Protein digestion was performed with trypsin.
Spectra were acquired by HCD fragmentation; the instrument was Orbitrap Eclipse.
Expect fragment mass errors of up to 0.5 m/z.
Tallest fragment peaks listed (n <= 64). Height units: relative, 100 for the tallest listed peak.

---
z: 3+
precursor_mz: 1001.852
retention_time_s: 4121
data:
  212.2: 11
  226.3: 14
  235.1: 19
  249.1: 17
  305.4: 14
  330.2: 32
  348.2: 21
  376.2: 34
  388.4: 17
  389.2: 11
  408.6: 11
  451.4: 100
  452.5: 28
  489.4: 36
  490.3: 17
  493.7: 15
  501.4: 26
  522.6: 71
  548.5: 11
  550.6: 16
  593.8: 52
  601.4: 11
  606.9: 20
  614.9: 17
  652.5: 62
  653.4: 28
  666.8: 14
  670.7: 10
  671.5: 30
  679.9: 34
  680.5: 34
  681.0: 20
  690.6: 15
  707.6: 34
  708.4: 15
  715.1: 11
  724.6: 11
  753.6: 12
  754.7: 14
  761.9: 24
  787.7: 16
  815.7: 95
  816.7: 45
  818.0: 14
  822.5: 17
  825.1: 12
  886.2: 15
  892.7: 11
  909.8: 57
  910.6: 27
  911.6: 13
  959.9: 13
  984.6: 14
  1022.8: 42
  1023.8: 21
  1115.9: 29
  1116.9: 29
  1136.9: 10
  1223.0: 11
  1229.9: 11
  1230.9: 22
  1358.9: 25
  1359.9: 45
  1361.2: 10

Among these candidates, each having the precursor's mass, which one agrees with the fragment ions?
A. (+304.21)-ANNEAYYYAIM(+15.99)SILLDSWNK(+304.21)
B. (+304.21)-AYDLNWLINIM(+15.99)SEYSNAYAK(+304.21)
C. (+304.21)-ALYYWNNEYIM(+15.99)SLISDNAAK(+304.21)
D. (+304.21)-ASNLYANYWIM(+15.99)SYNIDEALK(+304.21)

Answer: C, (+304.21)-ALYYWNNEYIM(+15.99)SLISDNAAK(+304.21). b and y ion matches: 5 for A, 4 for B, 16 for C and 4 for D.

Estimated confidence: 99%
Interpreted peaks: {"b1+": 376.2, "y1+": 451.4, "y1+ isotope": 452.5, "b2+": 489.4, "y2+": 522.6, "y3+": 593.8, "b3+": 652.5, "b3+ isotope": 653.4, "y4-NH3+": 690.6, "y4+": 707.6, "y4+ isotope": 708.4, "a4+": 787.7, "b4+": 815.7, "b4+ isotope": 816.7, "y5+": 822.5, "y6-NH3+": 892.7, "y6+": 909.8, "y6+ isotope": 910.6, "y7+": 1022.8, "y7+ isotope": 1023.8, "b6+": 1115.9, "y9+": 1223.0, "b7+": 1229.9, "b8+": 1358.9}